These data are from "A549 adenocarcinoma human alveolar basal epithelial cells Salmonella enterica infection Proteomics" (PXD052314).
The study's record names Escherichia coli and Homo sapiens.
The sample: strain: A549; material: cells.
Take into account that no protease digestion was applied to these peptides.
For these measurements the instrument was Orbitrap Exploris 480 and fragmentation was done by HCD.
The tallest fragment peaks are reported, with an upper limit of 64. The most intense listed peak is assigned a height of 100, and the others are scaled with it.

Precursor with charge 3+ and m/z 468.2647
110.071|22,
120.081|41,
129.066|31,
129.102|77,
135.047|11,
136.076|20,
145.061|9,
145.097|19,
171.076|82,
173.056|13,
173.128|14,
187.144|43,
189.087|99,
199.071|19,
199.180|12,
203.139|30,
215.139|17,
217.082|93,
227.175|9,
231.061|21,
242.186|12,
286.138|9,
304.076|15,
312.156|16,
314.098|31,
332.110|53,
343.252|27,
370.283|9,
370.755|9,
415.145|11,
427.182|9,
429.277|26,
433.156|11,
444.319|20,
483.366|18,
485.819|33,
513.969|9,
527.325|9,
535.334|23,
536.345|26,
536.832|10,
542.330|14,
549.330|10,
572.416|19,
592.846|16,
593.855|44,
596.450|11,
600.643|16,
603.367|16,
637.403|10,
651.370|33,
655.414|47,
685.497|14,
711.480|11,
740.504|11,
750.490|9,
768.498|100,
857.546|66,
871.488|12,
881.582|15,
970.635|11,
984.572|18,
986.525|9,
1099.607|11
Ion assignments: y2 203.139 | y4 444.319 | y5 572.416 | y6 685.497 | y6²⁺ 343.252 | y8 857.546 | y8²⁺ 429.277 | y9 970.635 | y9²⁺ 485.819 | y10²⁺ 536.345 | y11²⁺ 593.855 | y12²⁺ 651.370 | b2 217.082 | b3 332.110 | b4 433.156 | b2-H2O 199.071 | b3-H2O 314.098 | b4-H2O 415.145 | a2 189.087 | int. GD-CO 145.061 | int. GD 173.056 | int. TI-CO 187.144 | int. LI-CO 199.180 | int. TI 215.139 | int. LI 227.175 | int. DD 231.061 | int. LK 242.186 | int. IGD 286.138 | int. LKK 370.283 | int. LKKL 483.366
Candidate peptides:
1. TDDTIGDLKKLIA, probability 0.99
Modified residues: none; Mass error: +0.5 ppm; Share of listed intensity explained: 53%; From protein: Ubiquitin-like protein 5 (UBL5, Q9BZL1); Protein positions: 20-32; Organism: Homo sapiens; Stretches of unproven order: G6-D7, K10-L11, I12-A13